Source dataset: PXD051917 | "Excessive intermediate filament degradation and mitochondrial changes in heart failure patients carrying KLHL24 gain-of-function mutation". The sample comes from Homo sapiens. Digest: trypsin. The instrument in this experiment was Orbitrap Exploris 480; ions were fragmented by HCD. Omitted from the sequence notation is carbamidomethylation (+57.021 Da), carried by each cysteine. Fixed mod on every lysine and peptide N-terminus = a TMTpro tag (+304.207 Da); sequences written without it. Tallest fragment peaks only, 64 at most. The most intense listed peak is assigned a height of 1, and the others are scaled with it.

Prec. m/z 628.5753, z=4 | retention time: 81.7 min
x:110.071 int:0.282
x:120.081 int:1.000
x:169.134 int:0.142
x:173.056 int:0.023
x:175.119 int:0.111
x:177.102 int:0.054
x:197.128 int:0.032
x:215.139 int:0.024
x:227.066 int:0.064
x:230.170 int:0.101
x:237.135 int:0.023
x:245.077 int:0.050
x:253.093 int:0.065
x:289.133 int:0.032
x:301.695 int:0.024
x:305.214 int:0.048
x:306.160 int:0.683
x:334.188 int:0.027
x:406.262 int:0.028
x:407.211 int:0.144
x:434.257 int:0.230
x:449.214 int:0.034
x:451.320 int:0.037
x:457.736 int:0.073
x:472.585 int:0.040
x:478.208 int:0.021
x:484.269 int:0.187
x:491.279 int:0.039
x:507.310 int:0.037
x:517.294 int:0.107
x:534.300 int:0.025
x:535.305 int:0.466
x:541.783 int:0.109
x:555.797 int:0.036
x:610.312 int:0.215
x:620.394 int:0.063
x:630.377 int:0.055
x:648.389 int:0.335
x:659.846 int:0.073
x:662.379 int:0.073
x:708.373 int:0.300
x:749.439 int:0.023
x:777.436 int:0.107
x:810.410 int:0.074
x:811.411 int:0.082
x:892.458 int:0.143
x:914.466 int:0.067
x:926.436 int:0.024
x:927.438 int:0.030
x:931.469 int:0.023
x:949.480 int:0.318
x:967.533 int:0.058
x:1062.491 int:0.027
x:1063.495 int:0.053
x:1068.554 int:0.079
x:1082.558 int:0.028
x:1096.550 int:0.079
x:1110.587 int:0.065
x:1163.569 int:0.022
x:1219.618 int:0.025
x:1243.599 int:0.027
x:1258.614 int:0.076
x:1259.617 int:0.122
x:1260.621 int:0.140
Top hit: ETLEDGFPVHDGKGDMR
Certainty: almost certain, 99%
Elemental formula: C96[13C]14H173N25[15N]4O35S
Calculated mass: 2510.2721 Da
Backbone bonds with an ion: 14 of 16
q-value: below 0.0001
Protein match: Heme oxygenase 2 (HMOX2, P30519)
Protein's organism: Homo sapiens
Stretches of unproven order: G12-K13, G14-D15
Fragment matches:
y1 175.12
y2 306.16
y4 478.21
y6 967.53
y6 2+ 484.27
y7 1082.56
y7 2+ 541.78
y8 1219.62
y8 2+ 610.31
y8 3+ 407.21
y9 2+ 659.85
y10 2+ 708.37
y10 3+ 472.59
y12 2+ 810.41
b1 434.26
b2 535.31
b3 648.39
b4 777.44
b5 892.46
b6 949.48
b7 1096.55
y2-NH3 289.13
b2-H2O 517.29
b3-H2O 630.38
b6-H2O 931.47
a1 406.26
a2 507.31
a3 620.39
a4 749.44
a7 1068.55
internal PV-CO 169.13
internal DG 173.06
internal PV 197.13
internal TL 215.14
internal ED-H2O 227.07
internal VH 237.14
internal ED 245.08
internal HD 253.09
internal PVH 334.19
internal PVHD 449.21
internal DGKG 662.38
immonium H 110.07
immonium F 120.08
whole tag 305.21